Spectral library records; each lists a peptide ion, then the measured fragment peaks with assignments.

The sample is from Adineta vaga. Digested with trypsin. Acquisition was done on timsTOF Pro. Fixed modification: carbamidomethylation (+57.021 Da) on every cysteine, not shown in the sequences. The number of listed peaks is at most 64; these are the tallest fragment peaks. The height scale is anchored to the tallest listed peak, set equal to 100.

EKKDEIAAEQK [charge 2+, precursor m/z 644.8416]
240.13 <7> b2-H2O; 258.11 <4> internal EQ; 314.15 <3>; 329.14 <3> internal AEQ; 355.19 <4>; 399.19 <3>; 400.22 <4>; 458.18 <3>; 465.25 <3>; 475.24 <10> y4
484.76 <4>; 487.74 <4>; 498.76 <4> b9-H2O^2; 502.28 <4>; 516.27 <14> y9^2; 546.29 <15> y5; 549.77 <3>; 561.72 <4>; 568.26 <4>; 569.29 <3>
570.25 <3>; 578.29 <3>; 580.32 <13> y10^2; 584.24 <3>; 585.32 <5>; 587.32 <6>; 592.30 <3>; 605.20 <3>; 612.30 <4> b5-H2O; 619.32 <3>
624.34 <4>; 626.83 <9>; 627.32 <8>; 627.35 <4>; 630.30 <6> b5; 635.84 <100> prec-H2O^2; 659.37 <8> y6; 667.26 <4>; 691.28 <3>; 715.40 <4>
723.37 <3>; 726.40 <3>; 729.38 <3>; 761.41 <3>; 788.42 <15> y7; 789.40 <4>; 796.41 <6> b7-H2O; 814.44 <3> b7; 854.42 <3>; 869.47 <3>
885.46 <4> b8; 903.44 <26> y8; 904.40 <3>; 905.33 <4>; 919.43 <3>; 996.50 <4> b9-H2O; 997.52 <4>; 1014.51 <8> b9; 1014.54 <3>; 1016.52 <4>
1031.51 <8>; 1031.54 <14> y9; 1032.54 <17> y9+i; 1142.58 <7> b10
ID confidence: 99%

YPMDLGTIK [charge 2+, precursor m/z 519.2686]
243.13 <5>; 244.10 <8>; 246.13 <6>; 258.12 <12>; 260.19 <8> y2; 280.13 <14>; 332.16 <6>; 361.25 <7> y3; 365.22 <6>; 369.17 <6>
400.26 <11> y4-H2O; 401.65 <6>; 405.19 <6>; 418.26 <6> y4; 437.24 <5>; 437.74 <52> y8^2; 438.74 <5>; 447.16 <10>; 454.27 <7>; 457.22 <11>
457.23 <5>; 464.20 <15>; 478.24 <5>; 487.25 <7>; 493.21 <6>; 493.29 <6>; 496.22 <5>; 500.22 <12>; 508.19 <7>; 510.77 <9> prec-NH3^2
514.23 <6> internal PMDLG; 531.35 <32> y5; 532.34 <9>; 546.25 <9>; 563.27 <20>; 564.26 <7>; 579.25 <5>; 598.28 <8>; 608.32 <7>; 616.28 <6>
633.32 <7>; 646.38 <68> y6; 650.33 <6>; 656.31 <5>; 667.34 <8>; 676.34 <40>; 683.36 <5>; 729.41 <5>; 747.38 <35>; 759.40 <9> y7-H2O
760.34 <9> b7-H2O; 761.34 <11>; 777.40 <17>; 777.42 <100> y7; 779.41 <17>; 790.41 <10>; 792.41 <5>; 805.41 <6>; 850.46 <7>; 856.46 <9> y8-H2O
874.48 <65> y8; 882.45 <5>; 925.45 <5>; 955.47 <54>
ID confidence: 99%

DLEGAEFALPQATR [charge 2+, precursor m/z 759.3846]
202.11 <3>; 229.12 <6> b2; 232.14 <3>; 316.17 <3>; 328.15 <4>; 347.20 <3> y3; 358.21 <5>; 373.14 <7>; 415.18 <13> b4; 429.21 <4>
440.21 <5>; 441.20 <4>; 458.22 <6> a5; 478.21 <6>; 486.22 <20> b5; 500.24 <3>; 540.24 <4>; 554.31 <3> y5-H2O; 555.29 <6> y5-NH3; 572.32 <100> y5
585.26 <4>; 587.27 <4> a6; 588.27 <4>; 597.26 <4> b6-H2O; 605.25 <3>; 607.25 <7>; 615.26 <19> b6; 633.29 <4>; 636.32 <7> y12-H2O^2; 645.83 <3>
661.28 <3>; 667.31 <6>; 684.33 <6>; 685.40 <52> y6; 689.35 <3>; 717.32 <3>; 718.34 <5>; 720.33 <13>; 734.34 <7> a7; 738.31 <5>
738.81 <7>; 744.33 <3> b7-H2O; 751.81 <5>; 756.44 <51> y7; 762.33 <20> b7; 798.32 <3>; 815.36 <3> b8-H2O; 816.36 <3> b8-H2O+i; 827.38 <3>; 833.37 <21> b8
833.42 <21>; 844.41 <4>; 875.42 <3>; 903.50 <51> y8; 925.44 <3>; 932.49 <4>; 946.46 <12> b9; 1032.54 <30> y9; 1046.52 <3>; 1088.49 <4>
1103.58 <8> y10; 1160.60 <22> y11; 1161.56 <5>; 1289.65 <6> y12
ID confidence: 99%